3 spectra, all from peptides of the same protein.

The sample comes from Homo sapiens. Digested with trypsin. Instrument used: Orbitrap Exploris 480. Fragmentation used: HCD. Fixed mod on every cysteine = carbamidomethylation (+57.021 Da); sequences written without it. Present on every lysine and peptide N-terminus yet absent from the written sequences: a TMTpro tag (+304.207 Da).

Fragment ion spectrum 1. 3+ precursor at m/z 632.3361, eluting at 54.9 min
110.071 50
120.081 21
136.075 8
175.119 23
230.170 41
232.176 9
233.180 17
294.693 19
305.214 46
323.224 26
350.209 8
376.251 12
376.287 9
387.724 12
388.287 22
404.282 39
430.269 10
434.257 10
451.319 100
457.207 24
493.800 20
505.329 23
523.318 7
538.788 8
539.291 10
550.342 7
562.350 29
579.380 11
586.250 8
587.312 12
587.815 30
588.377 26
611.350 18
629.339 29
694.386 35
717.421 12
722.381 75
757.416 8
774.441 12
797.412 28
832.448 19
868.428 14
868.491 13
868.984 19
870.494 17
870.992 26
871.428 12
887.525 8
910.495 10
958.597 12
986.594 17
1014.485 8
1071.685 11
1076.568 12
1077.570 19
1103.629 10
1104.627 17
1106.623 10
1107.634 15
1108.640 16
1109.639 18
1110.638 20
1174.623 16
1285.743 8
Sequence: VTGCPPFDEHK
Confidence in the match: confident, 99%
Assigned peaks:
imm. H: 110.071
imm. F: 120.081
y2(2+): 294.693
whole tag: 305.214
y3-H2O(2+): 350.209
a1: 376.287
b1: 404.282
y1: 451.319
PPFD internal: 457.207
b2: 505.329
y6(2+): 538.788
y6(2+)+i: 539.291
b3: 562.350
PPFDE internal: 586.250
y7(2+): 587.312
y2: 588.377
a4: 694.386
y3: 717.421
b4: 722.381
y4: 832.448
y6: 1076.568

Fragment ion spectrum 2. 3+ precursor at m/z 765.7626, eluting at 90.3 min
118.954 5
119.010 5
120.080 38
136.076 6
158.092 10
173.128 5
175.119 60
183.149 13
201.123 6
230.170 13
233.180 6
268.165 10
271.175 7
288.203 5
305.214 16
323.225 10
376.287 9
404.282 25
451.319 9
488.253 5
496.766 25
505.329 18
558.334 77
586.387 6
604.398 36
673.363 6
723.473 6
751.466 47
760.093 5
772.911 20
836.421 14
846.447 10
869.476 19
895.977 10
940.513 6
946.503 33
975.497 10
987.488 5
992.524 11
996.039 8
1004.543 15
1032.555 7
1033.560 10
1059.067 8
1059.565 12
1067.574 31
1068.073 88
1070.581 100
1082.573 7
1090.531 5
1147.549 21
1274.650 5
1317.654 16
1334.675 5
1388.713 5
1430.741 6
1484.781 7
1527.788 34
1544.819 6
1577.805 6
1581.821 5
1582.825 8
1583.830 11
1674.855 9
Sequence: VTVFPIGIGDRYDAAQLR
Confidence in the match: confident, 99%
Assigned peaks:
imm. F: 120.080
imm. Y: 136.076
y1-NH3: 158.092
TV-CO internal: 173.128
y1: 175.119
TV internal: 201.123
PIG internal: 268.165
y2-NH3: 271.175
y2: 288.203
whole tag: 305.214
a1: 376.287
b1: 404.282
y8-NH3(2+): 488.253
y8(2+): 496.766
b2: 505.329
y5: 558.334
b3-H2O: 586.387
b3: 604.398
y6: 673.363
a4: 723.473
b4: 751.466
p-NH3(3+): 760.093
y14(2+): 772.911
y7: 836.421
y15(2+): 846.447
b13(2+): 869.476
y16(2+): 895.977
b15(2+): 940.513
y17(2+): 946.503
y8-NH3: 975.497
y8: 992.524
b16(2+): 1004.543
y9-NH3: 1090.531
y10-NH3: 1147.549
y12-NH3: 1317.654
y12: 1334.675
y13-NH3: 1430.741
y14-NH3: 1527.788
y14: 1544.819
y15-NH3: 1674.855

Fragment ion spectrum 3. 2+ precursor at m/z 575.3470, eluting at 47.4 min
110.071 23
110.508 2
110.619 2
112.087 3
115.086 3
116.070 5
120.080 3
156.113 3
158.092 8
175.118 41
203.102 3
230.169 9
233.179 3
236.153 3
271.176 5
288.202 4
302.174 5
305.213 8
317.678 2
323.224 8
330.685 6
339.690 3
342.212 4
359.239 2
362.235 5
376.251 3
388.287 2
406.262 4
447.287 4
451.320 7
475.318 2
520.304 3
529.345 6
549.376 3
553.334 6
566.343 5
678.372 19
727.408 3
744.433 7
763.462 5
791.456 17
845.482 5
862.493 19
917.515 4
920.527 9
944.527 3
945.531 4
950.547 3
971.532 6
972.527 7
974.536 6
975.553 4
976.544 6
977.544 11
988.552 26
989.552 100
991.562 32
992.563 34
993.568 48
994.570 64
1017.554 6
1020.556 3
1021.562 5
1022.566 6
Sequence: TNTGLALR
Confidence in the match: confident, 99%
Assigned peaks:
imm. R-NH3: 112.087
y1-NH3: 158.092
y1: 175.118
y2-NH3: 271.176
y2: 288.202
whole tag: 305.213
y3-NH3: 342.212
y3: 359.239
b1: 406.262
b2: 520.304
y5: 529.345
p-H2O(2+): 566.343
b4: 678.372
y7-NH3: 727.408
y7: 744.433
a5: 763.462
b5: 791.456
b6: 862.493

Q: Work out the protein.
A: von Willebrand factor (VWF, P04275).